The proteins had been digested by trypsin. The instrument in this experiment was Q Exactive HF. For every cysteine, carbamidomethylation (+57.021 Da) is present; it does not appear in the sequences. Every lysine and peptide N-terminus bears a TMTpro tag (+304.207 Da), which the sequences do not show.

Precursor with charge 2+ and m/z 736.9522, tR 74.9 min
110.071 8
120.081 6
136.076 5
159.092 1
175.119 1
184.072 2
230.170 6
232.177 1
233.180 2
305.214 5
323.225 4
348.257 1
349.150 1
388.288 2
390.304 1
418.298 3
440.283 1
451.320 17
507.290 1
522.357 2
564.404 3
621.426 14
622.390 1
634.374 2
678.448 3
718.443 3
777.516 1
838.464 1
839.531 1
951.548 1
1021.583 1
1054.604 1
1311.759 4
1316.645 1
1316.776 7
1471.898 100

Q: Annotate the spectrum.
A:
  451.32 y(1)
  522.36 y(2)
  839.53 y(5)
  418.30 b(1)
  634.37 b(3)
  838.46 b(5)
  951.55 b(6)
  390.30 a(1)
  120.08 F immonium
  305.21 whole tag

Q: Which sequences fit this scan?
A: ITDFGLAK (high)

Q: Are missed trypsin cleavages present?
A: No site was missed.